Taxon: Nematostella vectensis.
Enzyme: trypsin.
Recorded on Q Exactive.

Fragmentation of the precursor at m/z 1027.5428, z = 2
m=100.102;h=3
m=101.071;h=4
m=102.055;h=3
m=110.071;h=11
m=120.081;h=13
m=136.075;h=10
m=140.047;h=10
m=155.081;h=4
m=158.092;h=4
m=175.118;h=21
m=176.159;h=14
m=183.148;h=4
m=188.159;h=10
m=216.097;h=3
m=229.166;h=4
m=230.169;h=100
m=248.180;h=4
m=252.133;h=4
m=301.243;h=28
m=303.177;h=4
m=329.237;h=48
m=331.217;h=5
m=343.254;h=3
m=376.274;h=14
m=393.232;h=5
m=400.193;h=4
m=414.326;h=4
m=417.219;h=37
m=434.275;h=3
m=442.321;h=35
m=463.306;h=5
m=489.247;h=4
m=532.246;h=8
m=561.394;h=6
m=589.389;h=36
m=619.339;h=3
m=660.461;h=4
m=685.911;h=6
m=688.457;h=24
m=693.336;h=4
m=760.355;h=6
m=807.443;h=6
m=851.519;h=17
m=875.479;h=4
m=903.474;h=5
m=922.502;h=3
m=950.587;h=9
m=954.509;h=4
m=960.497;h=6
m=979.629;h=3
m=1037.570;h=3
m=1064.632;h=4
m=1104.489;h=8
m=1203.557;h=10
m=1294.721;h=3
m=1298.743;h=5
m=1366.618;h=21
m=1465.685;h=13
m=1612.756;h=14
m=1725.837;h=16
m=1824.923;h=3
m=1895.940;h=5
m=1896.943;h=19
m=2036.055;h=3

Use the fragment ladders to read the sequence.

Neutral precursor mass: 2053.071 Da, from m/z 1027.5428 at charge 2+.

y-ion ladder, read starting at the C-terminus, from H2O plus a proton (19.018):
y1 175.118: +156.100 = R
y2 303.177: +128.059 = Q
y3 417.219: +114.042 = N
y4 532.246: +115.027 = D
y6 760.355: +228.109 = maybe D + L/I, or E + V, or M + P; order not shown
y 1104.489: +344.134 = a gap, not read here
y 1203.557: +99.068 = V
y 1366.618: +163.061 = Y
y 1465.685: +99.067 = V
y 1612.756: +147.071 = F
y 1725.837: +113.081 = L/I
From the final y ion to the whole peptide (MH+): 328.24 = V with the terminal +229.16

b ladder from the N-terminus, baseline proton = 1.007:
b1 329.237: +328.230 = V with the terminal +229.16
b2 442.321: +113.084 = L/I
b3 589.389: +147.068 = F
b4 688.457: +99.068 = V
b5 851.519: +163.062 = Y
b6 950.587: +99.068 = V
b7 1064.632: +114.045 = N
b9 1294.721: +230.089 = maybe E + T, or M + V; order not shown

Putting the steps together: (tmt)-VLFVYVN{230.089}{228.109}DNQR. This is not a full sequence. Mass does not tell L from I, so L stands for either.

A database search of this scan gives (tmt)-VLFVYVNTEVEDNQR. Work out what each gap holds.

230.089: TE, 230.090 by calculation
228.109: VE, 228.111 by calculation
Its calculated mass is 2053.068 Da, and the precursor gives 2053.071.

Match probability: 99%
Fragment matches: 230.17 cleaved tag; 329.24 b1; 417.22 y3; 589.39 b3; 442.32 b2; 301.24 a1; 688.46 b4; 1366.62 y11; 175.12 y1; 851.52 b5; 1725.84 y14; 1612.76 y13; 1465.69 y12; 120.08 imm F; 1203.56 y10; 136.08 imm Y; 950.59 b6; 1104.49 y9; 532.25 y4; 760.36 y6; 561.39 a3; 400.19 y3-NH3; 101.07 imm Q; 414.33 a2; 158.09 y1-NH3; 660.46 a4; 303.18 y2; 1064.63 b7; 1294.72 b9; 216.10 int. NT; 102.06 imm E